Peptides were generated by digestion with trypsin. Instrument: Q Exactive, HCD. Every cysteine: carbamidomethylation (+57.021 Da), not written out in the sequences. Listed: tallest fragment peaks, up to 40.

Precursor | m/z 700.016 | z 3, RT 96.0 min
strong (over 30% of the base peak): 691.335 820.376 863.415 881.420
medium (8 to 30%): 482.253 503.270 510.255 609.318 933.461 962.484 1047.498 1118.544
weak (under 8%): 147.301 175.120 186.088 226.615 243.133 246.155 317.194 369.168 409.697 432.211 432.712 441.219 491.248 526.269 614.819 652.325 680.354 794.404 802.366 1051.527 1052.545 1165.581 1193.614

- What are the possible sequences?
  AMGHIVAGGSVANIEGMWAAR, 99%

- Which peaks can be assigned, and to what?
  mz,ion
175.12,y1
186.09,int AN
243.13,int IE
246.16,y2
317.19,y3
432.21,b10-H2O^2
441.22,b10^2
482.25,a5
503.27,y4
510.26,b5
526.27,b12^2
609.32,b6
680.35,b7
691.34,y6
794.40,b9
802.37,y7-H2O
820.38,y7
863.42,b10-H2O
881.42,b10
933.46,y8
962.48,b11-H2O
1047.50,y9
1051.53,b12
1118.54,y10
1165.58,b13

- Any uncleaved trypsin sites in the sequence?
  Count: 0.

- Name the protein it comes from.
  Uncharacterized protein (NEMVEDRAFT_v1g70058, A7S7J4), residues 165 to 185; number of other genes with the same peptide: 1.